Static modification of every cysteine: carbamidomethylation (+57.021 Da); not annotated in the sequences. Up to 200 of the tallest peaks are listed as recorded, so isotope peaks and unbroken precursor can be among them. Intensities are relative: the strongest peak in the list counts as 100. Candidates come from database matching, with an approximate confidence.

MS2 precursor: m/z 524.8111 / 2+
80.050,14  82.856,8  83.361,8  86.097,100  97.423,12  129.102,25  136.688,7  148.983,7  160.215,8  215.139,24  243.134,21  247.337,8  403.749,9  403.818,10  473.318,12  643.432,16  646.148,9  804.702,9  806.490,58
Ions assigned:
- 86.097: imm. L/I
- 129.102: y1-H2O
- 215.139: a2
- 243.134: b2
- 403.749: y7 2+
- 473.318: y4
- 643.432: y6
- 806.490: y7
Ranked matches:
1. LEYGIGIRK | 90%
Calculated monoisotopic mass: 1047.6077 Da
Mass error: -0.0 ppm
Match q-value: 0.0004
From protein: Putative hydroxymethylglutaryl-CoA synthase (hcs, A0A060HLX3)
Location: 38-46
Measured neutral mass: 1047.608 Da
Residues whose order the peaks leave open: L1-E2, G4-I5, G6-K9

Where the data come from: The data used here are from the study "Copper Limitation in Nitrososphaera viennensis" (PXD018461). The material is from Nitrososphaera viennensis EN76. Sample details: strain: EN76; material: cells; treatment: copper limitation (TETA chelator); time: 13 days; extract: TRIzol protein extract. Digest: trypsin. Acquired on Q Exactive Plus. The software merged each recognised isotope cluster into one peak at charge 1.